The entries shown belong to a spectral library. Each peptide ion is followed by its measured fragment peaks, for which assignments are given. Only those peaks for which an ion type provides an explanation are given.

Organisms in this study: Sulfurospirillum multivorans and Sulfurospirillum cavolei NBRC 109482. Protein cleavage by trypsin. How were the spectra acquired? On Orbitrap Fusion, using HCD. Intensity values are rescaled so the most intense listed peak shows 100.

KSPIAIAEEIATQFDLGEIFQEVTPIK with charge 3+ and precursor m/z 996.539
MZ 120.08 I 23 id immonium F;
MZ 129.10 I 39 id y1-H2O;
MZ 130.09 I 14 id y1-NH3;
MZ 147.11 I 32 id y1;
MZ 171.11 I 8 id int. LG;
MZ 173.09 I 7 id int. AT;
MZ 183.15 I 17 id int. PI-CO;
MZ 185.13 I 7 id int. IA;
MZ 201.09 I 7 id int. AE;
MZ 211.14 I 14 id int. PI;
MZ 230.11 I 15 id int. TQ;
MZ 243.13 I 6 id int. EI;
MZ 260.20 I 12 id y2;
MZ 263.10 I 6 id int. FD;
MZ 276.13 I 14 id int. QF;
MZ 282.18 I 12 id int. PIA;
MZ 300.16 I 10 id int. LGE;
MZ 301.15 I 7 id int. ATQ;
MZ 330.13 I 12 id int. AEE;
MZ 357.25 I 100 id y3;
MZ 369.21 I 8 id int. SPIA;
MZ 376.19 I 6 id int. FDL;
MZ 391.16 I 10 id int. QFD;
MZ 395.26 I 14 id int. PIAI;
MZ 405.18 I 8 id int. FQE;
MZ 415.18 I 6 id int. DLGE;
MZ 426.27 I 16 id b4;
MZ 440.29 I 11 id y4-H2O;
MZ 443.21 I 8 id int. IAEE;
MZ 448.22 I 6 id int. ATQF;
MZ 458.30 I 82 id y4;
MZ 470.26 I 10 id b9++;
MZ 492.21 I 15 id int. TQFD;
MZ 497.31 I 9 id b5;
MZ 557.36 I 18 id y5;
MZ 562.32 I 7 id b11++;
MZ 610.39 I 40 id b6;
MZ 667.87 I 6 id b13-H2O++;
MZ 668.37 I 7 id b13-H2O++ iso1;
MZ 676.88 I 7 id b13++;
MZ 681.43 I 15 id b7;
MZ 686.41 I 24 id y6;
MZ 797.44 I 8 id y7-NH3;
MZ 798.92 I 7 id b15-H2O++;
MZ 799.42 I 11 id b15-H2O++ iso1;
MZ 807.92 I 7 id b15++;
MZ 808.42 I 12 id b15++ iso1;
MZ 810.47 I 14 id b8;
MZ 814.47 I 28 id y7;
MZ 864.46 I 8 id b16++;
MZ 939.52 I 34 id b9;
MZ 948.49 I 9 id b18-H2O++;
MZ 957.50 I 6 id b18++;
MZ 961.54 I 95 id y8;
MZ 1052.60 I 39 id b10;
MZ 1074.62 I 45 id y9;
MZ 1123.64 I 39 id b11;
MZ 1203.66 I 38 id y10;
MZ 1206.67 I 10 id b12-H2O;
MZ 1224.68 I 13 id b12;
MZ 1242.67 I 11 id y11-H2O;
MZ 1260.68 I 96 id y11;
MZ 1352.74 I 16 id b13;
MZ 1373.77 I 18 id y12;
MZ 1488.79 I 20 id y13;
MZ 1614.84 I 6 id b15;
MZ 1635.86 I 14 id y14
How sure: 99%